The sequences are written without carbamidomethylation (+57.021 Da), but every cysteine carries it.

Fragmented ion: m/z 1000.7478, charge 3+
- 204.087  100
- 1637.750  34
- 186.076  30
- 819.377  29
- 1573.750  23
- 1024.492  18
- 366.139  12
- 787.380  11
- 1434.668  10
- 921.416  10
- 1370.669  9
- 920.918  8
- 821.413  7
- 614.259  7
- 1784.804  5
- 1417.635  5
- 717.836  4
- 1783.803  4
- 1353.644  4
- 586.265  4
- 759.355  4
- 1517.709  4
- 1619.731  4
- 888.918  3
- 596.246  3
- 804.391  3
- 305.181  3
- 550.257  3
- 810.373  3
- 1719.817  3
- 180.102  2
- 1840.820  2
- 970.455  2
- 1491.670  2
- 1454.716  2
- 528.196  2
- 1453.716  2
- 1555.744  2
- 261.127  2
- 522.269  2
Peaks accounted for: y3 +SAK at 305.181 | y8 at 821.413 | b2 +IM(ox) at 261.127 | b5 +ESH at 614.259 | y8-NH3 at 804.391 | b5-H2O at 596.246 | a5 at 586.265 | HexNAc-H2O oxonium at 186.076 | HexNAc oxonium at 204.087 | HexHexNAc oxonium at 366.139 | Hex2HexNAc oxonium at 528.196 | Y0++ at 717.836 | Y1++ at 819.377 | Y2++ at 920.918 | Y0 at 1434.668 | Y1 at 1637.750 | Y1+Fuc at 1783.803 | Y2 at 1840.820 | Y2++ iso1 at 921.416 | Y1+Fuc iso1 at 1784.804
Interpretation: IM(ox)ESHPN(HexNAc3Hex5Fuc1)GTFSAK (confidence 90%)
Modifications: oxidation on M2 and an N-glycan of composition HexNAc3Hex5Fuc1 on N7
Chemical formula: C121H194N20O65S
Monoisotopic mass: 2999.2211 Da
Explained intensity: 72%
Backbone bonds with an ion: 3 of 12
Measured neutral mass: 2999.222 Da
Residues whose order the peaks leave open: I1-M2, E3-H5, P6-F10, S11-K13

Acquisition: Digested with trypsin. For these measurements the instrument was Q Exactive and fragmentation was done by HCD.